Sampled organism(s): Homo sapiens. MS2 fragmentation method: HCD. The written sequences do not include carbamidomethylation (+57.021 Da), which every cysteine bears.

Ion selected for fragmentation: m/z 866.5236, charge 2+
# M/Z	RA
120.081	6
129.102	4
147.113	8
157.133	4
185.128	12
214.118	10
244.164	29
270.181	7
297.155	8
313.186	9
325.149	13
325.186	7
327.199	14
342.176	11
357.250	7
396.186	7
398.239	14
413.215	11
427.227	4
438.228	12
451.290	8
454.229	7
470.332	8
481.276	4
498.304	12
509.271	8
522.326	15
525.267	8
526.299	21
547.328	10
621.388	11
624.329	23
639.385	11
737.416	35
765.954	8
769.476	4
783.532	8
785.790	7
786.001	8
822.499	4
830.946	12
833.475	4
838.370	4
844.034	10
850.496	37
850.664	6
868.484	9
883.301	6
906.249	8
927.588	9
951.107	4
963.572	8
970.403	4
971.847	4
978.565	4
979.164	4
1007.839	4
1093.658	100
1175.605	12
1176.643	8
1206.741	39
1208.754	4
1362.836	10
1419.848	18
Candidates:
1) IAQGGVLPNIQ(+0.98)AVLLPK: 95%
Calculated monoisotopic mass: 1731.0295 Da
Precursor error: +1.8 ppm
Measured neutral mass: 1731.033 Da
Residues whose order the peaks leave open: I1-A2, P8-I10, Q11-V13
Peak identities:
  1093.658 y10
  1206.741 y11
  244.164 y2
  624.329 int PNIQ(+0.98)AV
  526.299 b6
  1419.848 y14
  327.199 int GGVL
  185.128 b2
  498.304 a6
  342.176 int QGGV
  639.385 b7
  547.328 y10^2+
  214.118 int GGV
  1362.836 y13
  313.186 b3
  765.954 y15-17^2+
  509.271 b6-17
  470.332 y4
  963.572 b10
  525.267 int PNIQ(+0.98)A
  147.113 y1
  357.250 y3
  454.229 int PNIQ(+0.98)
  270.181 int GVL
  325.186 int LPN
  129.102 y1-18
  427.227 b5
  769.476 y7
  157.133 a2